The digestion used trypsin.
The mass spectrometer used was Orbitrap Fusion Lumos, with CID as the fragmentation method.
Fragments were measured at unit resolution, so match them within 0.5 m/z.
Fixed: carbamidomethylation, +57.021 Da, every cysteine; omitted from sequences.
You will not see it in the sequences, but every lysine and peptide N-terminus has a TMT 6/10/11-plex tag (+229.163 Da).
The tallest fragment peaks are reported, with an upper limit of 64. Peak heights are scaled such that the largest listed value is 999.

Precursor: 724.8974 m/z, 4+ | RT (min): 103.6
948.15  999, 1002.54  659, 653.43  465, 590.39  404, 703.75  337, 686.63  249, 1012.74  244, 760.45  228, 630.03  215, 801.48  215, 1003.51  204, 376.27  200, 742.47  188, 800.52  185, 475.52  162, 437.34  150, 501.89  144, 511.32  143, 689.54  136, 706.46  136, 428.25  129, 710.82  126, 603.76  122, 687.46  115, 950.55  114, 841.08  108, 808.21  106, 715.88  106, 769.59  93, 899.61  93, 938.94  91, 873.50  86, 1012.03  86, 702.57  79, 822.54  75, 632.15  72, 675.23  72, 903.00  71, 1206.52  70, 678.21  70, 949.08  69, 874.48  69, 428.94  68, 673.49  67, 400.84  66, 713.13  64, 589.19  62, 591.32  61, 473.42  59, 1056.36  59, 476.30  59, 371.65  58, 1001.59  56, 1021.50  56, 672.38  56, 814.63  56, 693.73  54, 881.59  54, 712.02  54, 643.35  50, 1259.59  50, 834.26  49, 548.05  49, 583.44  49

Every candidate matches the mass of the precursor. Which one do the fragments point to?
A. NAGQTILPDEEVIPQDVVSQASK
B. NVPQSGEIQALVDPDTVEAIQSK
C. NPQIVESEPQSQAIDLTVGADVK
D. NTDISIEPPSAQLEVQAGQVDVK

Selected: D, NTDISIEPPSAQLEVQAGQVDVK. b and y ions matched in the spectrum: 2 for A, 6 for B, 6 for C and 14 for D.

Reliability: 0.99
What each peak is:
- y1, 376.27
- y2, 475.52
- y3, 590.39
- y4, 689.54
- y7++, 473.42
- y15++, 899.61
- y16++, 948.15
- y17++, 1012.74
- b4, 673.49
- b5, 760.45
- b6, 873.50
- b7, 1002.54
- b7++, 501.89
- b17++, 1012.03
- y5-NH3, 800.52
- b2-NH3, 428.25
- y3 13C, 591.32
- b7 13C, 1003.51